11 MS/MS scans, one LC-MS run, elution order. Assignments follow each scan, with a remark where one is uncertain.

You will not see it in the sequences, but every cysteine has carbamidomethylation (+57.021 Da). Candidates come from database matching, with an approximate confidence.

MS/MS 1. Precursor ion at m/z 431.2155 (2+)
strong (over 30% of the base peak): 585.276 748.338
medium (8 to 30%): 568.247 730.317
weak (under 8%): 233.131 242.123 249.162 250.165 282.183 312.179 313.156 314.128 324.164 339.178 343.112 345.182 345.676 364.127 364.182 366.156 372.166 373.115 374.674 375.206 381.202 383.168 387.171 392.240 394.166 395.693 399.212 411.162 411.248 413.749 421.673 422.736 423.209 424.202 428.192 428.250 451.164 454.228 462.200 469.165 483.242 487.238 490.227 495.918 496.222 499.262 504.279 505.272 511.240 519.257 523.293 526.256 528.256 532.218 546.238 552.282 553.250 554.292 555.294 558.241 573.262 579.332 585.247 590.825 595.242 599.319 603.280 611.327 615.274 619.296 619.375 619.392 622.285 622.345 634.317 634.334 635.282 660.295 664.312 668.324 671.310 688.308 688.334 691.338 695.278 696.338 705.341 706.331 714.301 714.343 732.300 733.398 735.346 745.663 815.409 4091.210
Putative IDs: {"IYGESHR": "90%"}
Chemical formula: C37H56N12O12
Mass error: +2.8 ppm
Assigned peaks:
* 249.162 = a2
* 312.179 = y2
* 374.674 = y6(2+)
* 381.202 = y3-H2O
* 399.212 = y3
* 411.162 = internal GESH
* 528.256 = y4
* 568.247 = y5-NH3
* 585.276 = y5
* 748.338 = y6

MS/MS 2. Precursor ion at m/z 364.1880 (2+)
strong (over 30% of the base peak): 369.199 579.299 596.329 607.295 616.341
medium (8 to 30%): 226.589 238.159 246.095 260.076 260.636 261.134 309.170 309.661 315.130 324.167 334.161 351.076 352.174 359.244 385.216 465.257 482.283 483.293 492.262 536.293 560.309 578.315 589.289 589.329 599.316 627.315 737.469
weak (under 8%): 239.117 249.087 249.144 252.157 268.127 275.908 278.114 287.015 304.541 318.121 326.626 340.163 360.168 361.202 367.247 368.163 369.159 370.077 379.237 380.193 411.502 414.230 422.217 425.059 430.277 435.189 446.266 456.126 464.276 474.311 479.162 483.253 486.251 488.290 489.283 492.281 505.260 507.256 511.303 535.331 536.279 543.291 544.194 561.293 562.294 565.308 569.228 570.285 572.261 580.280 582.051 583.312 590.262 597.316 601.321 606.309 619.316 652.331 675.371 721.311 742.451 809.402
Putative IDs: not identified

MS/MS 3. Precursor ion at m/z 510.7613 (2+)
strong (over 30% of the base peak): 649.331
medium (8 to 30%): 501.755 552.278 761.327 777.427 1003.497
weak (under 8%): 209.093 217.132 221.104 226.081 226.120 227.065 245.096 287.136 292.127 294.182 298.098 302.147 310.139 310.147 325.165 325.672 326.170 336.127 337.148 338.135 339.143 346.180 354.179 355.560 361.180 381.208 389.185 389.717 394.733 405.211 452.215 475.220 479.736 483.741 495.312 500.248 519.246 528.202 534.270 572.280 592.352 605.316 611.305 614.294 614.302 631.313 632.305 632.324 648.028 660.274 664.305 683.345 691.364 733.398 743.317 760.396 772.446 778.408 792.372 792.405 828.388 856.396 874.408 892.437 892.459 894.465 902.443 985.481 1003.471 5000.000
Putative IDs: {"QDKPFTER": "98%"}
Chemical formula: C44H69N13O15
Mass error: +4.3 ppm
Assigned peaks:
* 226.081 = b2-H2O
* 226.120 = b4-H2O(2+)
* 227.065 = b2-NH3
* 287.136 = y2-NH3
* 325.165 = y5(2+)
* 354.179 = b3-H2O
* 405.211 = y3
* 452.215 = b4-NH3
* 475.220 = internal PFTE
* 501.755 = prec-H2O(2+)
* 534.270 = y4-H2O
* 552.278 = y4
* 631.313 = y5-H2O
* 632.305 = y5-NH3
* 649.331 = y5
* 760.396 = y6-NH3
* 777.427 = y6
* 828.388 = b7-H2O
* 892.459 = y7

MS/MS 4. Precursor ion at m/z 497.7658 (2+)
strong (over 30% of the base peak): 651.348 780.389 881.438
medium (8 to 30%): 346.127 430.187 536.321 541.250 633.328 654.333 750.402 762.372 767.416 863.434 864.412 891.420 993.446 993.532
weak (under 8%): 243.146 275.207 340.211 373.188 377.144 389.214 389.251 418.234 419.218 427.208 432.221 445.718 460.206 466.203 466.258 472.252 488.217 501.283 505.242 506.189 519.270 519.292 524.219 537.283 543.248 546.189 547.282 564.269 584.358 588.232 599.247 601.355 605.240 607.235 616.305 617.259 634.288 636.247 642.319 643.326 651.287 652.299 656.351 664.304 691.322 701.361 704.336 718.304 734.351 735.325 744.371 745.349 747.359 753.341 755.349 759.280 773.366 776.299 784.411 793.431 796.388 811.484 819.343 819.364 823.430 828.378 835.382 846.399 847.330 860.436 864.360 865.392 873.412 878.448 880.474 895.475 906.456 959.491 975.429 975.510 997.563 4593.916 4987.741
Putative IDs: {"LTEDFNKK": "99%"}
Chemical formula: C44H71N11O15
Mass error: +4.0 ppm
Assigned peaks:
* 243.146 = internal NK
* 275.207 = y2
* 346.127 = internal TED
* 377.144 = internal DFN
* 389.251 = y3
* 432.221 = y7-H2O(2+)
* 505.242 = internal DFNK
* 506.189 = internal EDFN
* 519.292 = y4-NH3
* 536.321 = y4
* 651.348 = y5
* 780.389 = y6
* 863.434 = y7-H2O
* 864.412 = y7-NH3
* 881.438 = y7

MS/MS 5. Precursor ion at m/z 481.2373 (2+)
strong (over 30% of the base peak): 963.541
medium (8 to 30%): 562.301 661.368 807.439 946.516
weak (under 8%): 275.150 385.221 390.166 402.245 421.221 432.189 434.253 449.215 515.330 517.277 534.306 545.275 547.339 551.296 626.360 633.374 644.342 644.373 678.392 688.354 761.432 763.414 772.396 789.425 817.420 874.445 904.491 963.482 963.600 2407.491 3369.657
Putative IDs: {"SWHNVYR": "75%"}
Assigned peaks:
* 551.296 = y4
* 688.354 = y5
* 874.445 = y6

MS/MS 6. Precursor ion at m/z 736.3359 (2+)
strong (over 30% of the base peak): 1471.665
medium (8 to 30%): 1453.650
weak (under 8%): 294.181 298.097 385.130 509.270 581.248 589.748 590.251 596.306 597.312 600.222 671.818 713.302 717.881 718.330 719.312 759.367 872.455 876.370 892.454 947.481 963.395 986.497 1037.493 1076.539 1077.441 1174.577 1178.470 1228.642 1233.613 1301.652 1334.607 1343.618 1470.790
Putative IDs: {"HCSANIYSNMFK": "40%"}
Assigned peaks:
* 294.181 = y2
* 298.097 = b2
* 385.130 = b3
* 589.748 = b10(2+)
* 590.251 = b10(2+)+i
* 1174.577 = y10
* 1178.470 = b10
* 1334.607 = y11

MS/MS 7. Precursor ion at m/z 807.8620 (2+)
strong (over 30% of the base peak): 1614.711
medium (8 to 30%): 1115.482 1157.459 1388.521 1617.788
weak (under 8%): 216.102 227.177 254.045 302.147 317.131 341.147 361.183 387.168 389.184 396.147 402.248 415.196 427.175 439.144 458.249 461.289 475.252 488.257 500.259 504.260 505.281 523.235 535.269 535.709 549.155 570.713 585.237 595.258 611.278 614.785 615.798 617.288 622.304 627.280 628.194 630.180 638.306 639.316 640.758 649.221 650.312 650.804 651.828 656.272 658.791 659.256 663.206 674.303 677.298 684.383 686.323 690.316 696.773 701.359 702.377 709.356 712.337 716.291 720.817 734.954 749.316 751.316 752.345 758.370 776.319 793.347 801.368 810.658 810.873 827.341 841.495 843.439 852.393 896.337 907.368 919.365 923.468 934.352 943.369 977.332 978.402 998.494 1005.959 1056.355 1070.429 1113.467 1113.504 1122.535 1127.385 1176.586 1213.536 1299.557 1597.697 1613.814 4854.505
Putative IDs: {"WEALHANECMTPR": "85%"}
Chemical formula: C68H103N21O21S2
Mass error: +1.0 ppm
Assigned peaks:
* 387.168 = b3
* 500.259 = b4
* 504.260 = y4
* 614.785 = y10(2+)
* 650.312 = y11(2+)
* 720.817 = b12(2+)
* 776.319 = y6-NH3
* 793.347 = y6
* 907.368 = y7
* 978.402 = y8
* 1115.482 = y9

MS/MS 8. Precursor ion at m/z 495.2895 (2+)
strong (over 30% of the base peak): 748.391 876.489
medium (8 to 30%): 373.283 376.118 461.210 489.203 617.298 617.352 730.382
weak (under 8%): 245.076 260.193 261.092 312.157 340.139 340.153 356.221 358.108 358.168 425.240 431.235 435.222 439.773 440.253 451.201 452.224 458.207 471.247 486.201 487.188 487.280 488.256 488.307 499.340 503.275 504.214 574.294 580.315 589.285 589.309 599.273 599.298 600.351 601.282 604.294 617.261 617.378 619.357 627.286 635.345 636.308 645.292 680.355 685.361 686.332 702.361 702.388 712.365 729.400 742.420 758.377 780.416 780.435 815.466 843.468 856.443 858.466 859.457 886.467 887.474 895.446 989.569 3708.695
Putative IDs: {"LKMEDLLK": "99%"}
Chemical formula: C44H80N10O13S
Mass error: +1.8 ppm
Assigned peaks:
* 245.076 = internal ED
* 261.092 = internal ME
* 358.108 = internal MED-H2O
* 373.283 = y3
* 376.118 = internal MED
* 471.247 = internal EDLL
* 488.307 = y4
* 489.203 = internal MEDL
* 504.214 = internal KMED
* 617.298 = b5
* 617.352 = y5
* 702.388 = a6
* 712.365 = b6-H2O
* 730.382 = b6
* 748.391 = y6
* 815.466 = a7
* 843.468 = b7
* 859.457 = y7-NH3
* 876.489 = y7
* 989.569 = prec

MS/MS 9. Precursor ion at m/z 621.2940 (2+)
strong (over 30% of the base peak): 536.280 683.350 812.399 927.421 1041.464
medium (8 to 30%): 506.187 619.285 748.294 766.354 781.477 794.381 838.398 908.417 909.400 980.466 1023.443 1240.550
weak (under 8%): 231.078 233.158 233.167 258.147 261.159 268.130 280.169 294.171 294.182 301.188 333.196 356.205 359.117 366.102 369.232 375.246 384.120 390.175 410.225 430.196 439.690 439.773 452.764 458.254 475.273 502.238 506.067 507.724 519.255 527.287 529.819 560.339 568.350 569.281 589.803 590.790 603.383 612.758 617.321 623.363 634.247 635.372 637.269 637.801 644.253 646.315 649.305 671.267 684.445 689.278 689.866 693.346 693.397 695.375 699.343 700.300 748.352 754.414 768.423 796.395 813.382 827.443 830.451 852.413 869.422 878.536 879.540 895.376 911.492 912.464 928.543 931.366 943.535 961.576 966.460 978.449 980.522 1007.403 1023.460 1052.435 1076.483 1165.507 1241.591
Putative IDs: {"SINDEFNQFK": "95%"}
Chemical formula: C55H80N14O19
Mass error: +0.8 ppm
Assigned peaks:
* 294.182 = y2
* 359.117 = internal NDE
* 390.175 = internal FNQ
* 430.196 = b4
* 506.187 = internal NDEF
* 519.255 = y4-NH3
* 536.280 = y4
* 683.350 = y5
* 689.278 = b6-NH3
* 794.381 = y6-H2O
* 812.399 = y6
* 909.400 = y7-H2O
* 927.421 = y7
* 931.366 = b8-NH3
* 1023.460 = y8-H2O
* 1041.464 = y8

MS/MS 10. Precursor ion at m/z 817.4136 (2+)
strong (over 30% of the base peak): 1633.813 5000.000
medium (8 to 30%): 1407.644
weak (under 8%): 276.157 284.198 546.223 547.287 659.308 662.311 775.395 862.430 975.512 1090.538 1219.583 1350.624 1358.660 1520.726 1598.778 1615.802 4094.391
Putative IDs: {"LIGMEDLSIDRDEK": "90%", "LIGMEDLTVDRDEK": "10%"}
Chemical formula: C68H116N18O26S
Mass error: +6.0 ppm
Assigned peaks under the best match:
* 276.157 = y2
* 284.198 = b3
* 547.287 = y4
* 659.308 = b6
* 662.311 = y5
* 775.395 = y6
* 862.430 = y7
* 975.512 = y8
* 1090.538 = y9
* 1219.583 = y10
* 1350.624 = y11
* 1358.660 = b12
* 1407.644 = y12
* 1520.726 = y13
* 1633.813 = prec

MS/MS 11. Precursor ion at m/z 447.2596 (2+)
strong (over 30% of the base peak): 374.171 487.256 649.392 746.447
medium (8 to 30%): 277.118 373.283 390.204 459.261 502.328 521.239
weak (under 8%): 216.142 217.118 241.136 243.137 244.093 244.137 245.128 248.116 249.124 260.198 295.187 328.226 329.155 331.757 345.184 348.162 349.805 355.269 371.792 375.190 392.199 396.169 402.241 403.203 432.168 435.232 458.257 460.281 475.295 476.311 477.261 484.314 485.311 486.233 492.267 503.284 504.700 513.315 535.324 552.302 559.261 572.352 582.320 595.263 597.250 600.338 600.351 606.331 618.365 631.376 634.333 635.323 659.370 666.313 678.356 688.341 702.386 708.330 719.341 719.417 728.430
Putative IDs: {"FPFELIK": "80%"}
Assigned peaks:
* 245.128 = b2
* 249.124 = internal FE-CO
* 260.198 = y2
* 277.118 = internal FE
* 355.269 = y3-H2O
* 373.283 = y3
* 374.171 = internal PFE
* 390.204 = internal FEL
* 392.199 = b3
* 484.314 = y4-H2O
* 487.256 = internal PFEL
* 502.328 = y4
* 521.239 = b4
* 600.338 = internal PFELI
* 606.331 = a5
* 631.376 = y5-H2O
* 634.333 = b5
* 649.392 = y5
* 728.430 = y6-H2O
* 746.447 = y6

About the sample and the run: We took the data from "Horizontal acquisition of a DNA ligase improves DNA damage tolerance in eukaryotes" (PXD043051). Source organism: Adineta vaga. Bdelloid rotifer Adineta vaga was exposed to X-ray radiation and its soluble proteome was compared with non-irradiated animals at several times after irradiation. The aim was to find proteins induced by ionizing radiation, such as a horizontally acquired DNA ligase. Sample details: material: whole animal soluble protein extract. The peptides result from digestion with trypsin. The experiment used timsTOF Pro as its mass spectrometer.